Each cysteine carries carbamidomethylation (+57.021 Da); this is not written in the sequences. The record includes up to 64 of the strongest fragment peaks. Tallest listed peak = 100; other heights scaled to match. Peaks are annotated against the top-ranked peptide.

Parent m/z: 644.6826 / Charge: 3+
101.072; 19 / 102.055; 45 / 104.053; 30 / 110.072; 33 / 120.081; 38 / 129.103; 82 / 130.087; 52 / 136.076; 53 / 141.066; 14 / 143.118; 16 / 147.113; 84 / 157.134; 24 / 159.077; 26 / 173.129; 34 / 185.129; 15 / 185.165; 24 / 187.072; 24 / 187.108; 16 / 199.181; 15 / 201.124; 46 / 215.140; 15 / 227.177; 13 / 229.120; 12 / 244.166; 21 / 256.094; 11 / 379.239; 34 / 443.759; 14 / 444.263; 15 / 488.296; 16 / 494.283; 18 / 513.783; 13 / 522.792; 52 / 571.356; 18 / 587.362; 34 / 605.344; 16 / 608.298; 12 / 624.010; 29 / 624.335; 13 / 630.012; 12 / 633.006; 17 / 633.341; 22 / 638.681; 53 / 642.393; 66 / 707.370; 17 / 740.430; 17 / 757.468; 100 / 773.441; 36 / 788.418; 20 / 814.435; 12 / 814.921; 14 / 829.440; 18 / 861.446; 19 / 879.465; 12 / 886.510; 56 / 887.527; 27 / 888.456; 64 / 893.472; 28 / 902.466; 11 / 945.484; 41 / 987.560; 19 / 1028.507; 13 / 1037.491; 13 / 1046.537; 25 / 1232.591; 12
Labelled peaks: 757.468 = y7, 147.113 = y1, 129.103 = y1-H2O, 642.393 = b6, 888.456 = b8, 886.510 = y8, 638.681 = precursor-H2O(3+), 522.792 = y10(2+), 130.087 = y1-NH3, 201.124 = b2, 102.055 = imm. E, 945.484 = b9, 773.441 = b7, 173.129 = a2, 379.239 = y7(2+), 587.362 = y5, 104.053 = imm. M, 893.472 = b17(2+), 159.077 = int. GT, 1046.537 = b10, 157.134 = int. IA-CO, 187.072 = int. EG, 788.418 = y15(2+), 101.072 = imm. Q, 987.560 = y9, 829.440 = b16(2+), 494.283 = y9(2+), 571.356 = b5, 488.296 = y4, 215.140 = int. TI, 444.263 = y8(2+) 13C, 185.129 = int. IA, 443.759 = y8(2+), 141.066 = int. GT-H2O, 513.783 = y10-H2O(2+), 1028.507 = b10-H2O, 1232.591 = b12
Candidate: TVRTIAMDGTEGLVRGQK
Certainty: 99%
Formula: C80H142N26O27S | Bond coverage: 14 of 17 | Neutral mass: 1931.026 Da

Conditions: Sample origin: Homo sapiens. Conditions of this sample: method: Q Exactive, LC-MS/MS. Fragmentation mode: HCD.